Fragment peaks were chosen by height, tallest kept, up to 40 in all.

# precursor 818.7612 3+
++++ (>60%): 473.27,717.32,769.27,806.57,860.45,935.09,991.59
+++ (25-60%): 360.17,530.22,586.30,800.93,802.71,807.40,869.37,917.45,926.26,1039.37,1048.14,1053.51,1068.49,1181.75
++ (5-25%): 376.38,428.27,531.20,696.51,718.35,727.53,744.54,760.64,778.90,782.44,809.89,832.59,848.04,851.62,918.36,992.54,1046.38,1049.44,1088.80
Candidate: (tmt)-C(cam)ILSYSDLNNQTVMIIANR
Match probability: 0.90
PTMs: a TMT 6/10/11-plex tag on the N-terminus and carbamidomethylation on C1; Molecular formula: C102[13C]4H177N28[15N]O33S2; Precursor mass error: +0.3 ppm; Intensity explained: 55%; Cleavages seen: 6 of 18; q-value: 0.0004; From protein: Cobalamin synthesis protein P47K (PAPYR_6463, A0ABQ8UME8); Position in protein: 641-659; Residues the ladder does not order: C1-D7, L8-Q11, T12-V13, A17-R19
Fragment ions:
y(3): 360.17
y(4): 473.27
y(5): 586.30
b(10)-H2O++: 696.51
y(6): 717.32
y(6) M+1: 718.35
b(11)++: 769.27
b(13)-H2O++: 860.45
b(13)++: 869.37
y(8): 917.45
y(8) M+1: 918.36
b(14)++: 935.09
b(15)++: 991.59
b(16)++: 1048.14
b(7): 1068.49

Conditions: The sample analysed here came from Paratrimastix pyriformis. Experimental condition: material: cells; tmt channels: differential centrifugation subcellular fractions (LOPIT). The proteins had been digested by trypsin. Acquired on Orbitrap Fusion with CID. MS2 resolution: low (0.5 m/z tolerance).